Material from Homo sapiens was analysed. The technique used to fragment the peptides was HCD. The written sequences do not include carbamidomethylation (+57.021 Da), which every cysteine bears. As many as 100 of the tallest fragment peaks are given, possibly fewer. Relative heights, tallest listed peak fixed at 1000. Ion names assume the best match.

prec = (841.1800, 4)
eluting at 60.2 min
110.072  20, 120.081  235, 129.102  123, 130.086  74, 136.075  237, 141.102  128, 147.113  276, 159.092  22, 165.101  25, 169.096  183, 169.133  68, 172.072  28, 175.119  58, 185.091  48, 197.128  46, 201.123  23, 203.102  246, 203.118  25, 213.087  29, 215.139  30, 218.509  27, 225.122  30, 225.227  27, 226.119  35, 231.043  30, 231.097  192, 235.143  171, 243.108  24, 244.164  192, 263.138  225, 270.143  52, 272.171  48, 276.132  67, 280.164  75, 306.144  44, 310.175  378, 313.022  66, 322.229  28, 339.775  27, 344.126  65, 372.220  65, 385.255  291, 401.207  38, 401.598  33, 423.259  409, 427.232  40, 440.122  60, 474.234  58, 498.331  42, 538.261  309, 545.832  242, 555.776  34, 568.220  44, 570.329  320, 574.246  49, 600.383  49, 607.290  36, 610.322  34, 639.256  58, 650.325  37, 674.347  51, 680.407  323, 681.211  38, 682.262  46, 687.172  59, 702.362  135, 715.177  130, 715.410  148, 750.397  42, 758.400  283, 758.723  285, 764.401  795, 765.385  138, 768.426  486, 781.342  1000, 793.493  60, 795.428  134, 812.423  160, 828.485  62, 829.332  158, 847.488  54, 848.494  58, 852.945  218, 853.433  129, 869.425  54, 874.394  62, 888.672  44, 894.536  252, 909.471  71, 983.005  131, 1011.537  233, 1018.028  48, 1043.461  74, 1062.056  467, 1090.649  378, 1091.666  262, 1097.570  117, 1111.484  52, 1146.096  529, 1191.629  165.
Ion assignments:
147.113	y1
244.164	y2
600.383	y5
715.410	y6
828.485	y7
1191.629	y10
795.428	y14 2+
852.945	y15 2+
909.471	y16 2+
983.005	y17 2+
1011.537	y18 2+
1062.056	y19 2+
1097.570	y20 2+
1146.096	y21 2+
764.401	y21 3+
129.102	y1-H2O
130.086	y1-NH3
235.143	y4-H2O 2+
758.400	y13-NH3 2+
270.143	internal-PAT
306.144	internal-TGF
474.234	internal-PATGF
110.072	immonium H
120.081	immonium F
Proposed peptide: [Acetyl]-FHTERKTEPATGFIDGDLIESFLDISRPK, 99%
Mods: acetylation on the N-terminus; Formula: C151H233N39O48; Monoisotopic mass: 3360.6990 Da; Protein: DNA damage-binding protein 1 (DDB1, Q16531); Position in protein: 1076-1104; Observed mass: 3360.691 Da; Residues the ladder does not order: F1-E8, G16-I19, E20-F22, I25-R27